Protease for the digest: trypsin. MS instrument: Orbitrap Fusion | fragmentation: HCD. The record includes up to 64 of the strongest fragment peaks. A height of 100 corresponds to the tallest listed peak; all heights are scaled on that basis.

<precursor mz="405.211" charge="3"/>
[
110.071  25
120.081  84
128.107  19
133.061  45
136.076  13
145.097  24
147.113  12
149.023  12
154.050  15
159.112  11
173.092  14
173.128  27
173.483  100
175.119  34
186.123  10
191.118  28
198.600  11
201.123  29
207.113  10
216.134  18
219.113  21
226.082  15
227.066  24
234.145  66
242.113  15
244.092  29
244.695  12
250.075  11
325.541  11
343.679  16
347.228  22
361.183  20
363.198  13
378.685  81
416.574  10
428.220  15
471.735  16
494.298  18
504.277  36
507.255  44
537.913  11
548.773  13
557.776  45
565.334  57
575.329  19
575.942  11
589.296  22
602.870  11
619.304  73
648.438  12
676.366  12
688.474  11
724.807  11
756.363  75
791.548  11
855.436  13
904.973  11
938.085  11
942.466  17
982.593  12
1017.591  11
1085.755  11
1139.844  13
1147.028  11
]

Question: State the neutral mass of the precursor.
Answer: 1212.611 Da, the result of (m/z minus 1.00728) times 3.

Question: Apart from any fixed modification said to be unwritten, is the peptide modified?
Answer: None to report.

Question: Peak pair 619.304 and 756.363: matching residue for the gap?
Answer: The difference is 137.059, which corresponds to histidine (H), residue mass 137.059.

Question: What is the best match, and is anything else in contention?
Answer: VTASVHDSLER, probability 0.99

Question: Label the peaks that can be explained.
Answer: y1 = 175.12; y4 = 504.28; y5 = 619.30; y6 = 756.36; y6^2 = 378.69; y7 = 855.44; y7^2 = 428.22; y8 = 942.47; y8^2 = 471.74; y9^2 = 507.26; y10^2 = 557.78; b2 = 201.12; y10-H2O^2 = 548.77; a2 = 173.13; imm(H) = 110.07

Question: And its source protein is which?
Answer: NADP-dependent oxidoreductase domain-containing protein (CHLRE_14g630400v5, A0A2K3CYM5), residues 110 to 120.

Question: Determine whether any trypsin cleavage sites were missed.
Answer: None.

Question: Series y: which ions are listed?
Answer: y1, y4, y5, y6, y7, y8, y9 and y10.

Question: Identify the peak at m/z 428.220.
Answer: The signal at m/z 428.220 is annotated y7^2: the last 7 residues (VHDSLER), charge 2+.